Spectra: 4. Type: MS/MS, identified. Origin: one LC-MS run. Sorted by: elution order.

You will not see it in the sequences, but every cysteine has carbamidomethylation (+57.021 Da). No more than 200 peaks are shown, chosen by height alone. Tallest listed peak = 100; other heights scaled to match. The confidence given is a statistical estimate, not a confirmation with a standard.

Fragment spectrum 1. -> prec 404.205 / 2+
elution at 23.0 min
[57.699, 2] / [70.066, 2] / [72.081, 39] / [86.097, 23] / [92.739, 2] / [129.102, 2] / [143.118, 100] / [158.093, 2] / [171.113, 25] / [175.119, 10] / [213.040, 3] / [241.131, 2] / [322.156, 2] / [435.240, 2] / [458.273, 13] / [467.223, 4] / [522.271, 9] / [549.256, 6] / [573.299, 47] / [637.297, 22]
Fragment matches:
72.081,immonium V
86.097,immonium L/I
143.118,a2+
158.093,y1-NH3+
171.113,b2+
175.119,y1+
322.156,y2+
435.240,y3+
458.273,y4-CH4SO+
522.271,y4+
573.299,y5-CH4SO+
637.297,y5+
Peptide: AVDSLM(ox)R
Assignment confidence: high, 99%
Molecular formula: C32H58N10O12S
Theoretical neutral mass: 806.3956 Da
Cleavages seen: 5 of 6
Measured neutral mass: 806.395 Da

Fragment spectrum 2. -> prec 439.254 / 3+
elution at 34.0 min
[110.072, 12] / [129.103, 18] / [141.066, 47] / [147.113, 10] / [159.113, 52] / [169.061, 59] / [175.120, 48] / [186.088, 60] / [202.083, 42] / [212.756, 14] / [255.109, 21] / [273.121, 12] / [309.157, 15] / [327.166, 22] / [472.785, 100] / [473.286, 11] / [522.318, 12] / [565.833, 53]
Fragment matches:
169.061,b2-NH3+
175.120,y1+
186.088,b2+
202.083,internal NS
255.109,b3-H2O+
273.121,b3+
472.785,y9++
473.286,y9++ isotope
522.318,y10++
565.833,y11++
Peptide: ANSVSGGVTVLRR
Assignment confidence: fairly high, 90%
Molecular formula: C54H98N20O18
Theoretical neutral mass: 1314.7368 Da
Cleavages seen: 4 of 12
Measured neutral mass: 1314.740 Da

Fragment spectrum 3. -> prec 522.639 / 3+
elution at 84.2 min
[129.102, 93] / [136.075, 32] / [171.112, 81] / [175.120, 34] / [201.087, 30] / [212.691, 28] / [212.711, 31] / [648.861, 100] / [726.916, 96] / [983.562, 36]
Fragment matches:
171.112,b2+
175.120,y1+
201.087,internal AE
648.861,y11++
726.916,y13++
983.562,y8+
Peptide: IGVAEIPEALELRR
Assignment confidence: fairly high, 90%
Molecular formula: C69H120N20O21
Theoretical neutral mass: 1564.8937 Da
Cleavages seen: 5 of 13
Measured neutral mass: 1564.895 Da

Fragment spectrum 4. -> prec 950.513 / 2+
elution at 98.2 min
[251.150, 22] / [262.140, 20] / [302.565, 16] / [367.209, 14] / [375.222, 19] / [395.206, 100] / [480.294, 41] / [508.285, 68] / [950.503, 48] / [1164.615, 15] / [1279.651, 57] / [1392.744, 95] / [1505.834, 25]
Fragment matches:
251.150,internal IH
262.140,y2+
367.209,a4+
375.222,y3+
395.206,b4+
480.294,a5+
508.285,b5+
1164.615,y10+
1279.651,y11+
1392.744,y12+
1505.834,y13+
Peptide: SGIHIIDLQQSLGYIDK
Assignment confidence: fairly high, 90%
Molecular formula: C85H138N22O27
Theoretical neutral mass: 1899.0102 Da
Cleavages seen: 6 of 16
Measured neutral mass: 1899.011 Da

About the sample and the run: Organism: Microbacterium sp. Experimental condition: strain: Viu2A. Enzyme used for proteolysis: trypsin. Data acquired on Q Exactive HF.